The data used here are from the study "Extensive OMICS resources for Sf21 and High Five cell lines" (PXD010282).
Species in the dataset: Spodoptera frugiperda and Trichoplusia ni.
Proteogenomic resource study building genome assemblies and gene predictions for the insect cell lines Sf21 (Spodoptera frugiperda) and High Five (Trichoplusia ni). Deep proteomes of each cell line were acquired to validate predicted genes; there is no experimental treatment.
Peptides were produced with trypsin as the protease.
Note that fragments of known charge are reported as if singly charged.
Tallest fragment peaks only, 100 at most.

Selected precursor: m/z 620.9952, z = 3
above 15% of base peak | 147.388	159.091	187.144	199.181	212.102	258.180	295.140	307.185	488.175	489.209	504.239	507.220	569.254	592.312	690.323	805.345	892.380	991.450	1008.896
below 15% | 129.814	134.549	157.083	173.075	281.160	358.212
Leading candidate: TLLQTVLTVSDWAEER
Estimated probability: 90%
Other contenders: none in contention
Calculated monoisotopic mass: 1859.9629 Da | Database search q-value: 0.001 | Taxon: Trichoplusia ni | Order taken from the database: T1-T8, A13-R16
Labelled peaks:
m/z 159.091: Imm-W
m/z 187.144: a2
m/z 504.239: y4
m/z 690.323: y5
m/z 805.345: y6
m/z 892.380: y7
m/z 991.450: y8